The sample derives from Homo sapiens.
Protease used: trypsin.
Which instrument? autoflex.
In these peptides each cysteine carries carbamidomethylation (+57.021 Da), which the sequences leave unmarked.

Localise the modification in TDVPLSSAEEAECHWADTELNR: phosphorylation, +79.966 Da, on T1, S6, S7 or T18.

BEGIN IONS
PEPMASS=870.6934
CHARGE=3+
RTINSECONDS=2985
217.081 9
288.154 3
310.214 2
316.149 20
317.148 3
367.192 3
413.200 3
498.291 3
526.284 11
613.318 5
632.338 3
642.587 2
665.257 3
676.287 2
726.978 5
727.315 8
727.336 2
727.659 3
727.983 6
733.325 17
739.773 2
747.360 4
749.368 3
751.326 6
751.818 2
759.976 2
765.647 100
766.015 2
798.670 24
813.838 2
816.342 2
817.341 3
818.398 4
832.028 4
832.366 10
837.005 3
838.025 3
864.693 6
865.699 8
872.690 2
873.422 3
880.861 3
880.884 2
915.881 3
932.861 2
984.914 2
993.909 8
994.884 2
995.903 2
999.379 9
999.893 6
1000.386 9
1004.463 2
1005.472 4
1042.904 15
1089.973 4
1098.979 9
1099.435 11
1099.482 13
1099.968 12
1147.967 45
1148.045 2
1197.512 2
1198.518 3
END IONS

It is on S7, making the peptide TDVPLSS[+79.9663]AEEAECHWADTELNR. b6 at 613.318 and y16^2 at 999.379: consistent with S7, not with S6. b3 at 316.149, y17^2 at 1042.904 and y19^2 at 1147.967 can be matched with the modification on S7, but not with it on T1. Take y6 at 747.360, y12^2 at 751.326 and y7 at 818.398: this evidence fits S7 and not T18.

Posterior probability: 0.95
Peak annotations: 217.081 is b2; 288.154 is a3; 316.149 is b3; 413.200 is b4; 498.291 is a5; 526.284 is b5; 613.318 is b6; 632.338 is y5; 747.360 is y6; 751.326 is y12^2; 765.647 is y19^3; 798.670 is y20^3; 818.398 is y7; 838.025 is parent-98^3; 864.693 is parent-18^3; 915.881 is y15^2; 993.909 is y17-98^2; 999.379 is y16^2; 1004.463 is y8; 1042.904 is y17^2; 1098.979 is y19-98^2; 1099.435 is y18^2; 1099.482 is y19-98^2+i; 1147.967 is y19^2; 1197.512 is y20^2